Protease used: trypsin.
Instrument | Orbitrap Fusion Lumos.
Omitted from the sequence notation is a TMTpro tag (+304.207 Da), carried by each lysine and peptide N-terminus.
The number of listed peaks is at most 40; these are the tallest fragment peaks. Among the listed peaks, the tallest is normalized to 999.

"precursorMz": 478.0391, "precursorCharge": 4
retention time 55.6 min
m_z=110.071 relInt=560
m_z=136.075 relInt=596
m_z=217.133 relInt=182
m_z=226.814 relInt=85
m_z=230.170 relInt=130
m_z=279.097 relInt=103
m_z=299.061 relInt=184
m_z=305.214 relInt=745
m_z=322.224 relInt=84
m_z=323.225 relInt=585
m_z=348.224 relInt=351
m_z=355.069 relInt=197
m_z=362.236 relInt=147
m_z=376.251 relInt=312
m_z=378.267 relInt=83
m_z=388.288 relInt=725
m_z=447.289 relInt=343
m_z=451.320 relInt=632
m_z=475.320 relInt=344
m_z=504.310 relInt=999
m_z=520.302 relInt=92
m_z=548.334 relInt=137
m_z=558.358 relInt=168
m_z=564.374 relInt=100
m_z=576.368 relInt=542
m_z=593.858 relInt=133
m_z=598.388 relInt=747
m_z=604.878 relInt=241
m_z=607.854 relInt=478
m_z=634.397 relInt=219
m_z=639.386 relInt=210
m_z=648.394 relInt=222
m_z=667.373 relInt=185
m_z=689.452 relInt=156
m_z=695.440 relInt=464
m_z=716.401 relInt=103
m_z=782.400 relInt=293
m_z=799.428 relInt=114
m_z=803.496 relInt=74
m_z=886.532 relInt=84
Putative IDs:
  AAGYDKPFK: firm, 99%
Mods: only the fixed ones
Chemical formula: C71[13C]21H144N14[15N]6O22
Calculated monoisotopic mass: 1908.1291 Da
Intensity explained: 53%
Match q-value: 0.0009
Precursor neutral mass: 1908.127 Da
Stretches of unproven order: none
Assignments: 504.31 (b_3) | 598.39 (y_2) | 305.21 (cleaved tag) | 451.32 (y_1) | 136.08 (imm(Y)) | 607.85 (b_6++) | 695.44 (y_3) | 348.22 (y_3++) | 447.29 (b_2) | 376.25 (b_1) | 782.40 (b_5) | 667.37 (b_4) | 548.33 (internal DK) | 279.10 (internal YD) | 564.37 (y_4++)